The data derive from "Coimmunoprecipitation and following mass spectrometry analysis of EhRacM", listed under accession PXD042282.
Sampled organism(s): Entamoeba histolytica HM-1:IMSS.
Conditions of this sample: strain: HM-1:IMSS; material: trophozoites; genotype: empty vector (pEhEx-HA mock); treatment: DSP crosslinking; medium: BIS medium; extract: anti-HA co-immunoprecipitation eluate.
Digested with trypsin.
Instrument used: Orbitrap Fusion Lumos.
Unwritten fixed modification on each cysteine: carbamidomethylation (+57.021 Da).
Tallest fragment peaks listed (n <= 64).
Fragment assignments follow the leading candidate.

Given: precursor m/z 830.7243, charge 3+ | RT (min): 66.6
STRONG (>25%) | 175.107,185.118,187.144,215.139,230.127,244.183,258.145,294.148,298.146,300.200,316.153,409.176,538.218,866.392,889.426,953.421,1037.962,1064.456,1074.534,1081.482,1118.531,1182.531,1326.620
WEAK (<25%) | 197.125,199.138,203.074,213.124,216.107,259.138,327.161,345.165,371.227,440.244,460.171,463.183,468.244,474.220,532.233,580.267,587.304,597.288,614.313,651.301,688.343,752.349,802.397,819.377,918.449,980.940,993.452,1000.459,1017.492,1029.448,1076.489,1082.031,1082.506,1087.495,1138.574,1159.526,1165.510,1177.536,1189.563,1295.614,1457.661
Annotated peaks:
258.145	b3
294.148	y2
371.227	b4
409.176	y3
468.244	b5-NH3
474.220	y4-CH4SO
538.218	y4
587.304	y5-CH4SO
597.288	b6-NH3
614.313	b6
651.301	y5
752.349	y6
802.397	y7-CH4SO
866.392	y7
889.426	y8-CH4SO
953.421	y8
993.452	b9
1064.456	y9-NH3
1076.489	b10-H2O
1081.482	y9
1118.531	y10-CH4SO
1165.510	y10-NH3
1177.536	b11-H2O
1182.531	y10
1295.614	y11
Peptide: SGLLNETDYTTLTQSNTLEDM(ox)K - 0.99
Formula: C103H168N26O43S; Calculated monoisotopic mass: 2489.1479 Da; Share of listed intensity explained: 44%; Bonds covered: 14 of 21; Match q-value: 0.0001; Organism: Entamoeba histolytica; Stretches of unproven order: S1-L3, N5-E6, T7-Y9, M21-K22